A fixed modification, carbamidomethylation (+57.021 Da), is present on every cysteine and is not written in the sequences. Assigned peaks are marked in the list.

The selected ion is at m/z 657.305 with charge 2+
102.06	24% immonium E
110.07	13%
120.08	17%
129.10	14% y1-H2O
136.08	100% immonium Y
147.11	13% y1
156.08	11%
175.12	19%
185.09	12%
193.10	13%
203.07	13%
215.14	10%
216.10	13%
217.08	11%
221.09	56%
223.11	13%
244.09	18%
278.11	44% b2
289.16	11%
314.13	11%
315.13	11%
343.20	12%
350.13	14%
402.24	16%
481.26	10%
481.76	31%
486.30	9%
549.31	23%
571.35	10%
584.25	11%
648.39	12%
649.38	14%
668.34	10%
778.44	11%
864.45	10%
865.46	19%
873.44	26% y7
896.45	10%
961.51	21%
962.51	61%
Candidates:
1. YNYPVEWQSK: 35%

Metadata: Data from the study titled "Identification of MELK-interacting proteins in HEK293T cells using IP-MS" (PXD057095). The sample analysed here came from Homo sapiens. Experimental condition: strain: HEK293T; material: cell lysate; extract: anti-FLAG immunoprecipitate, 3×FLAG peptide eluate; time: 48 h after transfection. Digestion was done with trypsin. Instrument used: Q Exactive HF. Fragmentation used: HCD.